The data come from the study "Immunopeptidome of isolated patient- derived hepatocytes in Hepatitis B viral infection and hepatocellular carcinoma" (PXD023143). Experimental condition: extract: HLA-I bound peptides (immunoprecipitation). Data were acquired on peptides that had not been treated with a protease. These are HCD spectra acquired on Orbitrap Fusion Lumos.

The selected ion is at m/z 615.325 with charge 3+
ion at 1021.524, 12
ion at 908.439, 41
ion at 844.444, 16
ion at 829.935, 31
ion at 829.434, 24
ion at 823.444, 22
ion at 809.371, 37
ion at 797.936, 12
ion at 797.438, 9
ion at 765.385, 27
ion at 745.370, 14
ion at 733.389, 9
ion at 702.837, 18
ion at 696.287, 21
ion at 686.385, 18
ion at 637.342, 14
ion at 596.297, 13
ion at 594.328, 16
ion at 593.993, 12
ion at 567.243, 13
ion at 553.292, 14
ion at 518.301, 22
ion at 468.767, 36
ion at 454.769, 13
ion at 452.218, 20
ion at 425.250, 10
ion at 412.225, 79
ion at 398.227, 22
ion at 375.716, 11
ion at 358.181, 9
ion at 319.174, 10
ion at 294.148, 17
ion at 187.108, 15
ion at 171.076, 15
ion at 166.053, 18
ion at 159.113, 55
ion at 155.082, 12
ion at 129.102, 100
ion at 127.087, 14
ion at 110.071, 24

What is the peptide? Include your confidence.
SVKAQTAHIVLEDGTKM(+15.99) [confident]

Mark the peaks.
412.225 b8^2, 159.113 a2, 908.439 y8, 809.371 y7, 468.767 b9^2, 829.935 y15^2 M+1, 765.385 y14^2, 829.434 y15^2, 110.071 imm. H, 518.301 b10^2, 823.444 b8, 696.287 y6, 452.218 y4, 686.385 b7, 166.053 y1, 294.148 y2, 594.328 precursor-64^3 M+1, 844.444 y8-64, 187.108 b2, 553.292 y15^3, 745.370 y7-64, 567.243 y5, 1021.524 y9, 593.993 precursor-64^3, 797.936 y15-64^2 M+1, 733.389 y14-64^2, 797.438 y15-64^2